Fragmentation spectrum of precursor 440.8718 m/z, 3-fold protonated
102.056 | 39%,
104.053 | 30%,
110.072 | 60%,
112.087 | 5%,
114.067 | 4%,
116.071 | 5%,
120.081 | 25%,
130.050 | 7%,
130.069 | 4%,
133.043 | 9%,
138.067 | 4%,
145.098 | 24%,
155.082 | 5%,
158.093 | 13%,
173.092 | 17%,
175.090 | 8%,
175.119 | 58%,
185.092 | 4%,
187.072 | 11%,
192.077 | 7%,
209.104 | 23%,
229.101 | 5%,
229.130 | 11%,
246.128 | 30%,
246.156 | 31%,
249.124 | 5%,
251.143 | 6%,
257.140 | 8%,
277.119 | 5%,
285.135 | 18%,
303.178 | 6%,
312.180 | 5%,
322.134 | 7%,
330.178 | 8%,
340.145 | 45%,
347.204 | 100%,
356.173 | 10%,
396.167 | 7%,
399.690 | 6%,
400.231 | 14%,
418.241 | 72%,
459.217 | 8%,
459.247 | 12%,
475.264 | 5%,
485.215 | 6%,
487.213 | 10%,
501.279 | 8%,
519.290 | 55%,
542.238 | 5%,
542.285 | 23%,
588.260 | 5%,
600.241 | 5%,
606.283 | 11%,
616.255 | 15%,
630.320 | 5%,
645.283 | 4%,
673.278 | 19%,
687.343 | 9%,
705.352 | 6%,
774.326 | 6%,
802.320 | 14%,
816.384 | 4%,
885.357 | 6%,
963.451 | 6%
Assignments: 102.056 is immonium E, 104.053 is immonium M, 110.072 is immonium H, 112.087 is immonium R-NH3, 120.081 is immonium F, 145.098 is internal TA-CO, 155.082 is internal TA-H2O, 158.093 is y1-NH3, 173.092 is internal TA, 175.090 is a2, 175.119 is y1, 187.072 is internal EG, 209.104 is internal AH, 229.130 is y2-NH3, 246.156 is y2, 249.124 is internal FE-CO, 251.143 is y5-H2O++, 257.140 is internal HF-CO, 277.119 is internal FE, 285.135 is internal HF, 322.134 is b3-H2O, 330.178 is y3-NH3, 340.145 is b3, 347.204 is y3, 356.173 is internal AHF, 400.231 is y4-H2O, 418.241 is y4, 459.217 is a4, 485.215 is internal AHFE, 487.213 is b4, 501.279 is y5-H2O, 519.290 is y5, 588.260 is a5, 616.255 is b5, 630.320 is y6-H2O, 645.283 is a6, 673.278 is b6, 687.343 is y7-H2O, 705.352 is y7, 774.326 is a7, 802.320 is b7, 816.384 is y8-H2O, 885.357 is b8-H2O, 963.451 is y9-H2O
Proposed peptide: MAHFEGETATAR, probability 99%
Modifications: none
Matched intensity: 84%
Protein match: (S)-2-hydroxy-acid oxidase (hao1, A0A8C4EIC0)
Neutral mass: 1319.594 Da

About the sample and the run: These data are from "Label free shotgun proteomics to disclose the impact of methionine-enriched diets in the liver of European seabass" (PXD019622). Sample organism: Dicentrarchus labrax. Recorded for this sample: material: liver; time: 85 days of feeding. Protease used: trypsin. Spectrometer: Q Exactive.